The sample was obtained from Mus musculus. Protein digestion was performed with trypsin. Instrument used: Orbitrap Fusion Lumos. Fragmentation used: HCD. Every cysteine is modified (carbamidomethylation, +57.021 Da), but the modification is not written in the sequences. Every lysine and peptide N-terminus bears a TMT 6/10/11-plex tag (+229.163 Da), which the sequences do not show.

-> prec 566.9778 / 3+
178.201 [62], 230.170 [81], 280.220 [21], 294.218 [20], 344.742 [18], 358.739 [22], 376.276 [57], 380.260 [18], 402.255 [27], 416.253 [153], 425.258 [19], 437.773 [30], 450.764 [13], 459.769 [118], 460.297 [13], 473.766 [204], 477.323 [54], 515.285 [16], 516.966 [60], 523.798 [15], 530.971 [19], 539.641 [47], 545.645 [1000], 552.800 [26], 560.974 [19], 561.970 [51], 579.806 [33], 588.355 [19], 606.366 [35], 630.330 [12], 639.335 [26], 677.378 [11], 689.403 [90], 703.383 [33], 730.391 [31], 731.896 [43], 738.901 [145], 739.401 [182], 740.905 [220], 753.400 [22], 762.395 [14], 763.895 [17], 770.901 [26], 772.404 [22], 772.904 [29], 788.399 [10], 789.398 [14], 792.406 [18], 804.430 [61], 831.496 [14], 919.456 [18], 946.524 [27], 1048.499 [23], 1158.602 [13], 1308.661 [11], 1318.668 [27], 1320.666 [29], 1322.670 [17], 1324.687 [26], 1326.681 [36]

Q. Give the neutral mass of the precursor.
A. 1697.912 Da, from (m/z − 1.00728) × 3.

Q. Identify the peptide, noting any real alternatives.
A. KEDDM(+15.99)ETK 0.99

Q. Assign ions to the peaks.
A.
* 376.28 = y1
* 477.32 = y2
* 606.37 = y3
* 753.40 = y4
* 294.22 = b1++
* 358.74 = b2++
* 831.50 = b3
* 416.25 = b3++
* 946.52 = b4
* 473.77 = b4++
* 460.30 = y2-NH3
* 588.36 = y3-H2O
* 689.40 = y4-CH4SO
* 804.43 = y5-CH4SO
* 919.46 = y6-CH4SO
* 1048.50 = y7-CH4SO
* 1158.60 = b6-CH4SO
* 545.65 = precursor-CH4SO+++
* 560.97 = precursor-H2O+++
* 230.17 = cleaved tag

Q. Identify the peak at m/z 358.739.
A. Ion b2++ is the peak at m/z 358.739: the first 2 residues (KE), charge 2+.

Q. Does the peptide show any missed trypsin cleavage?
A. 1; cleavage was missed after K1.

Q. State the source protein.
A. Protein phosphatase methylesterase 1 (Ppme1, Q8BVQ5), residues 273 to 280.